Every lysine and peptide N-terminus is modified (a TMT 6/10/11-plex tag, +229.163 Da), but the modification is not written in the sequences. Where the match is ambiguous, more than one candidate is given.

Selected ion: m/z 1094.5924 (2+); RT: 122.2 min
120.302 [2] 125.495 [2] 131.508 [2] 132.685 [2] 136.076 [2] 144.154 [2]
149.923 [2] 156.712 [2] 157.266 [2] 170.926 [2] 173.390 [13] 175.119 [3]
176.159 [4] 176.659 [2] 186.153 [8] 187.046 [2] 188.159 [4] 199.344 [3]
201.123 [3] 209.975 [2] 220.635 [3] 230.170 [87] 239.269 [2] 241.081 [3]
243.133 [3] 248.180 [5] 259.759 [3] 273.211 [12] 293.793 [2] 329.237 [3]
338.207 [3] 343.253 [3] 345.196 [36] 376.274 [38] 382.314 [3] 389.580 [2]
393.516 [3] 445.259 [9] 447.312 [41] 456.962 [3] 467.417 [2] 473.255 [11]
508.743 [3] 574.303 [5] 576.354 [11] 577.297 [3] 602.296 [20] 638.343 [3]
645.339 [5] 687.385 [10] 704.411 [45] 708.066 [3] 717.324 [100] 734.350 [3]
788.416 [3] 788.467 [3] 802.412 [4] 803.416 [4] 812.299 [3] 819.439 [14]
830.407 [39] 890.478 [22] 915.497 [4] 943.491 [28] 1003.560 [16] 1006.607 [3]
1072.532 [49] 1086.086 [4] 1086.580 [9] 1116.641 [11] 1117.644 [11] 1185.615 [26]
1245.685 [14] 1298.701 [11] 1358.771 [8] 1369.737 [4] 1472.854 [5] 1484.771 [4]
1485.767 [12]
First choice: DQEDLLELLADQEAK
Assignment confidence: very high, 99%
Alternatives: n/a
Modified residues: only the fixed ones
Intensity explained: 79%
Cleavages seen: 14 of 14
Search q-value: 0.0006
Protein's organism: Drosophila melanogaster
Measured neutral mass: 2187.170 Da
Residues whose order the peaks leave open: none
Peaks accounted for: 230.170 cleaved tag; 243.133 int LE; 345.196 b1; 376.274 y1; 445.259 a2; 447.312 y2; 473.255 b2; 574.303 a3; 576.354 y3; 602.296 b3; 687.385 y4-NH3; 704.411 y4; 717.324 b4; 802.412 y5-NH3; 819.439 y5; 830.407 b5; 890.478 y6; 915.497 a6; 943.491 b6; 1003.560 y7; 1072.532 b7; 1116.641 y8; 1117.644 y8 M+1; 1185.615 b8; 1245.685 y9; 1298.701 b9; 1358.771 y10; 1369.737 b10; 1484.771 b11

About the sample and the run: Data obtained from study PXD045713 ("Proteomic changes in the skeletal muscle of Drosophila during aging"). Sample species: Drosophila melanogaster. Sample details: run type: fraction series; strain: w1118; material: thorax (skeletal muscle), male; mixed conditions: age 1 week and 8 weeks; fraction: 3. The protease used was trypsin. Note that the data were acquired on Orbitrap Fusion with HCD fragmentation.